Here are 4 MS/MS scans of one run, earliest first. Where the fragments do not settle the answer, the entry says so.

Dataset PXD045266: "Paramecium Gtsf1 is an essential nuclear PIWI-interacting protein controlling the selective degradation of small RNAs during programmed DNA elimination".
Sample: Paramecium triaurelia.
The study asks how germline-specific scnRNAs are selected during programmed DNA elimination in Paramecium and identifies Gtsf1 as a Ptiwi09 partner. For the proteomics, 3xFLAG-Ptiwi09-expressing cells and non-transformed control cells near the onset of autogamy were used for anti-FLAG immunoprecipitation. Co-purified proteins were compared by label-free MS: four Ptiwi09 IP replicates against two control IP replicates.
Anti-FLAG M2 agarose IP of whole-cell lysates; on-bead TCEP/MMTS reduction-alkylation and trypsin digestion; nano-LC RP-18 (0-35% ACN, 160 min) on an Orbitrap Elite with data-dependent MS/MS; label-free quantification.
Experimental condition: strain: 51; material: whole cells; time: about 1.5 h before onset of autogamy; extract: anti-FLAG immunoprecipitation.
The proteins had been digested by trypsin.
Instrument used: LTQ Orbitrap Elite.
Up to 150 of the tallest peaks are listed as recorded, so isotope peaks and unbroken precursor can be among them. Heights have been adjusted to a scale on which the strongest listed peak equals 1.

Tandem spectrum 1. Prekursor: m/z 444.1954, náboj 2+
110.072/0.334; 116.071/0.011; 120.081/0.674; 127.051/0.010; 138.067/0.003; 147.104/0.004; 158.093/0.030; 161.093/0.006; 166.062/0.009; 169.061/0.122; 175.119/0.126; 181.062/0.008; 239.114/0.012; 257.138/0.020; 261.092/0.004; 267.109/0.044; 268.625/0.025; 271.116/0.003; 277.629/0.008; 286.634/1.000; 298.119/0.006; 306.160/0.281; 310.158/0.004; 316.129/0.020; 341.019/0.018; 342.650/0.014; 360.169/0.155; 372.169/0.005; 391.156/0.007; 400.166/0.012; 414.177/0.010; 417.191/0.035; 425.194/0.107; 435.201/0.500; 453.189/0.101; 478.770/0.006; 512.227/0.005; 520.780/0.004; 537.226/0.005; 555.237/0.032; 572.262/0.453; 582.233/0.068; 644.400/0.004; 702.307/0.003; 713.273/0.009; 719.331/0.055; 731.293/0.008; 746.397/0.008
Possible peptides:
1) AN[-17.0265]FHEMR - 75%
Precursor neutral mass: 886.376 Da
Fragment ions: 110.072 is imm. H | 120.081 is imm. F | 158.093 is y1-NH3 | 169.061 is b2 | 175.119 is y1 | 239.114 is int HE-CO | 261.092 is int EM | 267.109 is int HE | 277.629 is y4-H2O 2+ | 286.634 is y4 2+ | 298.119 is b3-H2O | 306.160 is y2 | 316.129 is b3 | 360.169 is y5 2+ | 400.166 is y6-NH3 2+ | 414.177 is int FHE | 417.191 is y3-H2O | 425.194 is a4 | 435.201 is y3 | 453.189 is b4 | 555.237 is y4-NH3 | 572.262 is y4 | 582.233 is b5 | 702.307 is y5-NH3 | 713.273 is b6 | 719.331 is y5

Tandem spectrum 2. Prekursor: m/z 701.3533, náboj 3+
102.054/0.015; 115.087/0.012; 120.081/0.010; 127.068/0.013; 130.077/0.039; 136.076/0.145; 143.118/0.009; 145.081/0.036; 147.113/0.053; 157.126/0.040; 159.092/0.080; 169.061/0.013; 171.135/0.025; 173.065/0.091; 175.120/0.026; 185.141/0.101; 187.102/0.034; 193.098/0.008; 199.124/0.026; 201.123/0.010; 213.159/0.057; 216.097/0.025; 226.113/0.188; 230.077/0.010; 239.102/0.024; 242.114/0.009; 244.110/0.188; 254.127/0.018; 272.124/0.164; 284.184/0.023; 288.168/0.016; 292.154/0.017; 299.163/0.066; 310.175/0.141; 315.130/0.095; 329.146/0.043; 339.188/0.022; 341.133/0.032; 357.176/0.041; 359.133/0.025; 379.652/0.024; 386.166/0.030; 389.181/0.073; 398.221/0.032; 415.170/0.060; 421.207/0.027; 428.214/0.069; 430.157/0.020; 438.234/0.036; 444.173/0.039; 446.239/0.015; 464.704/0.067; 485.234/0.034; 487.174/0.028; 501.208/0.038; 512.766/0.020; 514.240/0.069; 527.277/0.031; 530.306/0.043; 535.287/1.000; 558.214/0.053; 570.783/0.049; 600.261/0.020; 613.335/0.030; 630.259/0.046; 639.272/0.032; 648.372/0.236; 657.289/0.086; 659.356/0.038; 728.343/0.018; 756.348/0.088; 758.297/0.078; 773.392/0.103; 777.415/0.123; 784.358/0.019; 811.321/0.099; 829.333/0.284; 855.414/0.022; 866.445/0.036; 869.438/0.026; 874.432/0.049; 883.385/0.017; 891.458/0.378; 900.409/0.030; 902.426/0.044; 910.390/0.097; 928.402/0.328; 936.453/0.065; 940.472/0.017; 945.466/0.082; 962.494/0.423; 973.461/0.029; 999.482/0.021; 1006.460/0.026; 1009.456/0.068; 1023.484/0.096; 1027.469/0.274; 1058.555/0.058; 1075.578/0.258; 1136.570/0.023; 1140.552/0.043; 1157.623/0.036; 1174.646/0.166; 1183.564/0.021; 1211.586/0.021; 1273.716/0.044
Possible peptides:
1) DGVGDGQQ[+0.9840]AVVLANELPQYK - 65%
2) DGVGDGQ[+0.9840]QAVVLANELPQYK - 35%
Same sequence; the site is what is uncertain.
Precursor neutral mass: 2101.038 Da
Fragment ions (top candidate): 102.054 is imm. E | 136.076 is imm. Y | 147.113 is y1 | 213.159 is int VL | 230.077 is int GDG | 272.124 is b3 | 310.175 is y2 | 315.130 is int GQQ[+0.9840] | 329.146 is b4 | 357.176 is int NEL | 386.166 is int GQQ[+0.9840]A | 389.181 is int PQY | 421.207 is y3-NH3 | 428.214 is int QQ[+0.9840]AV | 430.157 is int DGQQ[+0.9840] | 438.234 is y3 | 444.173 is b5 | 535.287 is y4 | 648.372 is y5 | 758.297 is b8 | 777.415 is y6 | 811.321 is b9-H2O | 829.333 is b9 | 874.432 is y7-NH3 | 891.458 is y7 | 900.409 is a10 | 910.390 is b10-H2O | 928.402 is b10 | 945.466 is y8-NH3 | 962.494 is y8 | 1009.456 is b11-H2O | 1027.469 is b11 | 1058.555 is y9-NH3 | 1075.578 is y9 | 1140.552 is b12 | 1157.623 is y10-NH3 | 1174.646 is y10 | 1211.586 is b13 | 1273.716 is y11

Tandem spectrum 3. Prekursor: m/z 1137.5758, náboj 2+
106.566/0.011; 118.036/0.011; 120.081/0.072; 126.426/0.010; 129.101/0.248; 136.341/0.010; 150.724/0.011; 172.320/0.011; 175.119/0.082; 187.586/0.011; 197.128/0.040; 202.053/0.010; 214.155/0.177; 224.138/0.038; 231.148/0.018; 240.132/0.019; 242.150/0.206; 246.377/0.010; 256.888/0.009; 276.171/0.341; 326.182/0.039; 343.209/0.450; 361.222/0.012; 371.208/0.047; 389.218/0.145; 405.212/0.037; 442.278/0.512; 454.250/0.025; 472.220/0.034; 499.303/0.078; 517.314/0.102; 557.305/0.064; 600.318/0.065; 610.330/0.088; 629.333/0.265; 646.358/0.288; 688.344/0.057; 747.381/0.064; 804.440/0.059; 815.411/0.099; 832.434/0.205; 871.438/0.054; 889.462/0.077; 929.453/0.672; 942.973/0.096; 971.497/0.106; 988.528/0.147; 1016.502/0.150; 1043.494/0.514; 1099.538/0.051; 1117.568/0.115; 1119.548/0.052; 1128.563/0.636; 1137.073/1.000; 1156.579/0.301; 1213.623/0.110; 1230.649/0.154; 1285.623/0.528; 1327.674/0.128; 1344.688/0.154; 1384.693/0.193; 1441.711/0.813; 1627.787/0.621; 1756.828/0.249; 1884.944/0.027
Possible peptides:
1) QIFKEWGVEINPGSMDVPAR as its M+1 isotope - 99%
Modified residues: none | Precursor neutral mass: 2273.137 Da (M+1 peak)
Fragment ions: 120.081 is imm. F | 175.119 is y1 | 197.128 is int VP | 214.155 is a2 | 224.138 is b2-H2O | 242.150 is b2 | 276.171 is int FK | 326.182 is y3-NH3 | 343.209 is y3 | 361.222 is a3 | 371.208 is b3-H2O | 389.218 is b3 | 405.212 is int FKE | 442.278 is y4 | 472.220 is int EWGV | 499.303 is b4-H2O | 517.314 is b4 | 557.305 is y5 | 629.333 is b5-NH3 | 646.358 is b5 | 688.344 is y6 | 804.440 is a6 | 815.411 is b6-NH3 | 832.434 is b6 | 889.462 is b7 | 929.453 is y9 | 942.973 is y17 2+ | 971.497 is b8-NH3 | 988.528 is b8 | 1016.502 is y18 2+ | 1043.494 is y10 | 1117.568 is b9 | 1128.563 is precursor-NH3 2+ | 1137.073 is precursor 2+ | 1156.579 is y11 | 1213.623 is b10-NH3 | 1230.649 is b10 | 1285.623 is y12 | 1327.674 is b11-NH3 | 1344.688 is b11 | 1384.693 is y13 | 1441.711 is y14 | 1627.787 is y15 | 1756.828 is y16 | 1884.944 is y17

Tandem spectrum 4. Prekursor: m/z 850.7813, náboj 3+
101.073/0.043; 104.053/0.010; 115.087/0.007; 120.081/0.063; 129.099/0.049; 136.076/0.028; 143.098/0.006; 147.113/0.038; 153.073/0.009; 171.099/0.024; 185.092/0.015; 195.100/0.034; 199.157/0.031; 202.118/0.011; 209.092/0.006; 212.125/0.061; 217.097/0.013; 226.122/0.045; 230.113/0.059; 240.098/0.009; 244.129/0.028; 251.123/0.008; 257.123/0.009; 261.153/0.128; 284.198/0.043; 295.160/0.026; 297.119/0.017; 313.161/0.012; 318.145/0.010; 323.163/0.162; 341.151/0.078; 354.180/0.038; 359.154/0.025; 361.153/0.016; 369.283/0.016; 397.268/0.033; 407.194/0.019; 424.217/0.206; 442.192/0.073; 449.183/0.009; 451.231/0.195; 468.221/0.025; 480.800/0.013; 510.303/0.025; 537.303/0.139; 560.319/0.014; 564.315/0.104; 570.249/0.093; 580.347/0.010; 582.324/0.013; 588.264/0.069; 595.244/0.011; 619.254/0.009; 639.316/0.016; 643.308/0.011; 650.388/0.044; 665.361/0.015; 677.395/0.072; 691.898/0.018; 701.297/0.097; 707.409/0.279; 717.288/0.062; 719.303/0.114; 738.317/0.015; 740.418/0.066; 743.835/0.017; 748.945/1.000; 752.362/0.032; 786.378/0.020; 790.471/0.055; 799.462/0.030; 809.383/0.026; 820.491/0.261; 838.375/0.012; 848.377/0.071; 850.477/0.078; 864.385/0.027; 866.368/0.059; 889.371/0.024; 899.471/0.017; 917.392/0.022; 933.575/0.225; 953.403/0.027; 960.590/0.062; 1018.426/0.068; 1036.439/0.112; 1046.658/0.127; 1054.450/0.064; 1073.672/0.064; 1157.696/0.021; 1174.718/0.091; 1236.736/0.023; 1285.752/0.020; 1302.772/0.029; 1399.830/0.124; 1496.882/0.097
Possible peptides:
1) Q[+0.9840]TQTQMFSTPPQQLILGIIYNK - 75%
2) QTQ[+0.9840]TQMFSTPPQQLILGIIYNK - 20%
Same sequence; the site is what is uncertain.
Precursor neutral mass: 2549.322 Da
Fragment ions (top candidate): 104.053 is imm. M | 120.081 is imm. F | 136.076 is imm. Y | 147.113 is y1 | 202.118 is int TQ-CO | 230.113 is int TQ | 244.129 is y2-NH3 | 257.123 is int QQ | 261.153 is y2 | 284.198 is int ILG | 354.180 is int PQQ | 359.154 is b3 | 361.153 is int TQM | 407.194 is y3-NH3 | 424.217 is y3 | 442.192 is b4-H2O | 451.231 is int PPQQ | 537.303 is y4 | 564.315 is int PPQQL | 570.249 is b5-H2O | 580.347 is int PQQLI | 588.264 is b5 | 650.388 is y5 | 677.395 is int PPQQLI | 691.898 is y12-NH3 2+ | 701.297 is b6-H2O | 707.409 is y6 | 719.303 is b6 | 748.945 is y13 2+ | 799.462 is y14 2+ | 820.491 is y7 | 838.375 is a7 | 866.368 is b7 | 933.575 is y8 | 953.403 is b8 | 1036.439 is b9-H2O | 1046.658 is y9 | 1054.450 is b9 | 1157.696 is y10-NH3 | 1174.718 is y10 | 1285.752 is y11-NH3 | 1302.772 is y11 | 1399.830 is y12 | 1496.882 is y13